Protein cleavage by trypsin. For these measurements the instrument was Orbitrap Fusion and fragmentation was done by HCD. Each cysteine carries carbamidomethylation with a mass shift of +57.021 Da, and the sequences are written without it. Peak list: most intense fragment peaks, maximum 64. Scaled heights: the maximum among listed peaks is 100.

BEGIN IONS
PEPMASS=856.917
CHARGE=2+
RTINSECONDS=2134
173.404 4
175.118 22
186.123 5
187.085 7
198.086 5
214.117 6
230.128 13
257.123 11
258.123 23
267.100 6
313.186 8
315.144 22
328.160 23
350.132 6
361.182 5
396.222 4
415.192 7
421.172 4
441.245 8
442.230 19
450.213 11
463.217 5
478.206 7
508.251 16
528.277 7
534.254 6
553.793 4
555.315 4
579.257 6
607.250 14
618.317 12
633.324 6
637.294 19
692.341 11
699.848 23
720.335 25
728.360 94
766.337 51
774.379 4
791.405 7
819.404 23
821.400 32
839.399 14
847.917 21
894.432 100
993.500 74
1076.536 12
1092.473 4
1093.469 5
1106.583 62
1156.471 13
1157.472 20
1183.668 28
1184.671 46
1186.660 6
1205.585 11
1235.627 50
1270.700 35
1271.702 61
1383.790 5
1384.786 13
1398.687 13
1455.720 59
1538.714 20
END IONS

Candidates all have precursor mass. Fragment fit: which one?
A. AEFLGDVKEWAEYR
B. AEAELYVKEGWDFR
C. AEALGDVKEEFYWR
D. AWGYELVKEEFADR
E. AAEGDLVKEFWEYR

Candidate D. Matching the b and y ions to the spectrum gives 3 for A, 3 for B, 4 for C, 25 for D and 3 for E.

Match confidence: very strong, 99%
Fragment matches: y1 175.118; y3 361.182; y4 508.251; y5 637.294; y6 766.337; y7 894.432; y8 993.500; y9 1106.583; y9²⁺ 553.793; y10 1235.627; y10²⁺ 618.317; y11 1398.687; y11²⁺ 699.848; y12 1455.720; y12²⁺ 728.360; y13²⁺ 821.400; b2 258.123; b3 315.144; b4 478.206; b5 607.250; b6 720.335; b7 819.404; b9 1076.536; b10 1205.585; b13 1538.714; a2 230.128; a4 450.213; a5 579.257; a6 692.341; a7 791.405; precursor-H2O²⁺ 847.917; internal GYE 350.132; internal GYEL 463.217; internal KEEF 534.254
Probable co-eluting peptide: GAQAISPEVLETAGVIR (2+, m/z 855.97): b3 257.123; b4 328.160; b5 441.245; b6 528.277; y11 1183.668; y12 1270.700; y13 1383.790